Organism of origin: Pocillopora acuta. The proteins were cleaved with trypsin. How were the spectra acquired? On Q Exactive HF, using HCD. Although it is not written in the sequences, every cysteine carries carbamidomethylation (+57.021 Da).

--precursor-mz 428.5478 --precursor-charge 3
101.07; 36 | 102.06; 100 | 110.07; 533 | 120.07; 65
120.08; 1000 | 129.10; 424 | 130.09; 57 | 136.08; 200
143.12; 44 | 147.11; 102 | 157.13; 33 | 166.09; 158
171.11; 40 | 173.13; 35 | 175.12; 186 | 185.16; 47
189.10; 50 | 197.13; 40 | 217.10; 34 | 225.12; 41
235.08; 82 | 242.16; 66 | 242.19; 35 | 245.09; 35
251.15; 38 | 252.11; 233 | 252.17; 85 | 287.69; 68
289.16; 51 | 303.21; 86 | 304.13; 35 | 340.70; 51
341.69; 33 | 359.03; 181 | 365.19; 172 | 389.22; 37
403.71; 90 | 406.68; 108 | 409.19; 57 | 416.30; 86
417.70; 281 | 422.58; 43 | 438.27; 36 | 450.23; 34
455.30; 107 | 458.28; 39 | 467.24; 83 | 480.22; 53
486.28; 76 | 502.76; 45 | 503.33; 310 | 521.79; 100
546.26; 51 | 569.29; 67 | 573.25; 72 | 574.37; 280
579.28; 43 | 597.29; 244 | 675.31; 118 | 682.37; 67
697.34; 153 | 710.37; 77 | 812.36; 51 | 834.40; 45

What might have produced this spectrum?
NHIFGQHVANF
Match probability: 0.99
Not ruled out: none

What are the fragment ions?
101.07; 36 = Imm-Q | 102.06; 100 = none | 110.07; 533 = Imm-H | 120.07; 65 = none
120.08; 1000 = Imm-F | 129.10; 424 = none | 130.09; 57 = none | 136.08; 200 = none
143.12; 44 = int VA-28 | 147.11; 102 = none | 157.13; 33 = none | 166.09; 158 = y1
171.11; 40 = int VA | 173.13; 35 = none | 175.12; 186 = none | 185.16; 47 = none
189.10; 50 = none | 197.13; 40 = none | 217.10; 34 = none | 225.12; 41 = none
235.08; 82 = b2-17 | 242.16; 66 = none | 242.19; 35 = none | 245.09; 35 = none
251.15; 38 = int HI | 252.11; 233 = b2 | 252.17; 85 = none | 287.69; 68 = none
289.16; 51 = none | 303.21; 86 = none | 304.13; 35 = none | 340.70; 51 = none
341.69; 33 = none | 359.03; 181 = none | 365.19; 172 = b3 | 389.22; 37 = none
403.71; 90 = none | 406.68; 108 = none | 409.19; 57 = b7-17^2+ | 416.30; 86 = none
417.70; 281 = b7^2+ | 422.58; 43 = none | 438.27; 36 = none | 450.23; 34 = y4
455.30; 107 = none | 458.28; 39 = none | 467.24; 83 = b8^2+ | 480.22; 53 = none
486.28; 76 = none | 502.76; 45 = b9^2+ | 503.33; 310 = none | 521.79; 100 = none
546.26; 51 = none | 569.29; 67 = b5 | 573.25; 72 = none | 574.37; 280 = none
579.28; 43 = none | 597.29; 244 = none | 675.31; 118 = none | 682.37; 67 = none
697.34; 153 = b6 | 710.37; 77 = none | 812.36; 51 = none | 834.40; 45 = b7

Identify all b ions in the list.
b2, b3, b5, b6, b7, b8 and b9.

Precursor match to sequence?
+0.7 ppm, based on a calculated m/z of 428.5475.

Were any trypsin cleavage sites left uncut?
No.

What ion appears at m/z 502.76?
The m/z 502.76 peak is b9^2+, meaning the first 9 residues (NHIFGQHVA), charge 2+.